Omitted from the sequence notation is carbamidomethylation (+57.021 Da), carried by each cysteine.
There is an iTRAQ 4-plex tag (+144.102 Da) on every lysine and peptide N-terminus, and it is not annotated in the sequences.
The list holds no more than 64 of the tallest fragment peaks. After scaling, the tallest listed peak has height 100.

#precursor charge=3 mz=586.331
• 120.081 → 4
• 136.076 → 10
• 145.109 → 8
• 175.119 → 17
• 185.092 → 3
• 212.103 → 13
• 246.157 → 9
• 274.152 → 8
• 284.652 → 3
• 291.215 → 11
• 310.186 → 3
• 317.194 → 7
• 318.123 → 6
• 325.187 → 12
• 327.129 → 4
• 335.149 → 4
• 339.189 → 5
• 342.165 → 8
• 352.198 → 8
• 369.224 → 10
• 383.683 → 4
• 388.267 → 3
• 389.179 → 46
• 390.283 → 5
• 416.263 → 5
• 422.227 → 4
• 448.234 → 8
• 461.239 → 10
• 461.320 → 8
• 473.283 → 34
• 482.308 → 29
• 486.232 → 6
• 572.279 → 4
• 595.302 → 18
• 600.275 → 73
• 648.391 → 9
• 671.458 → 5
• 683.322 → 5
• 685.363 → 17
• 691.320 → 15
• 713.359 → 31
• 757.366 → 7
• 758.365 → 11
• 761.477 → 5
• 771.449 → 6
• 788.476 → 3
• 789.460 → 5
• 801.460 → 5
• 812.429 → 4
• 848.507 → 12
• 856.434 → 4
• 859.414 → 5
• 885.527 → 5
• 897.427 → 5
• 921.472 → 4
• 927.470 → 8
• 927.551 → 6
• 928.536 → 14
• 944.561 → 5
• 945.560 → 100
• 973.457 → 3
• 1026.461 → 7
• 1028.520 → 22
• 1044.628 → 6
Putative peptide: EDPNLVPSISNKR (99%)
Modifications: only the fixed ones
Calculated mass: 1755.9723 Da
Order not shown by the fragments: S10-K12
Identified fragments: 945.560 (y7), 600.275 (b4), 389.179 (b2), 473.283 (y7^2), 713.359 (b5), 685.363 (a5), 175.119 (y1), 928.536 (y7-NH3), 212.103 (internal PN), 325.187 (internal PNL), 848.507 (y6), 246.157 (a1), 648.391 (y4), 274.152 (b1), 145.109 (intact tag), 486.232 (b3), 1044.628 (y8), 771.449 (internal PSISNK), 927.551 (y7-H2O), 761.477 (y5), 812.429 (b6), 572.279 (a4), 327.129 (internal DPN), 185.092 (internal PS)

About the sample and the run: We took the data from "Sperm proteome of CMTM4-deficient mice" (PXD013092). The biological material was derived from Mus musculus. Sample conditions: material: sperm; itraq mix: Cmtm4 knockout and wild type. The protease here was trypsin. The measurements were made on Q Exactive.